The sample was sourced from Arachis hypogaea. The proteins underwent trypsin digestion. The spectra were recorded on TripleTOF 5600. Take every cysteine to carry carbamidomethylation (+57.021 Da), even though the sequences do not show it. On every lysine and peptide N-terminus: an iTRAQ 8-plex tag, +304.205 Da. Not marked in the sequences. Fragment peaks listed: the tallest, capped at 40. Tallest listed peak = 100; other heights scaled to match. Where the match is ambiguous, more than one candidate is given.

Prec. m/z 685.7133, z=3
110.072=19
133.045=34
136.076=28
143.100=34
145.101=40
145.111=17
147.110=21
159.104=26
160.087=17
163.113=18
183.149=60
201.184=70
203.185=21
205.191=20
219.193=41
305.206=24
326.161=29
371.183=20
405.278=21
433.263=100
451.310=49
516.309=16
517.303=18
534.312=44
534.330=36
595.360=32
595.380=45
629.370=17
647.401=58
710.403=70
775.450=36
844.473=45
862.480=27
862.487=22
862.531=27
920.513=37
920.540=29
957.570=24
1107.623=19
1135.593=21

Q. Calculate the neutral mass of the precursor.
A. First m/z − 1.00728, then × 3: 2054.118 Da.

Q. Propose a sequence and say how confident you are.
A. QTLQSLCPIDGSK (prob. 99%)

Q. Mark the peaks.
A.
451.310  y_1
595.380  y_3
710.403  y_4
920.540  y_6
433.263  b_1
534.312  b_2
647.401  b_3
775.450  b_4
862.487  b_5
1135.593  b_7
516.309  b_2-H2O
844.473  b_5-H2O
957.570  b_6-H2O
405.278  a_1

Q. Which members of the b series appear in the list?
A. b1, b2, b3, b4, b5 and b7.

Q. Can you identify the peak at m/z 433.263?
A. That peak, m/z 433.263, is b_1: the first residue (Q), charge 1+.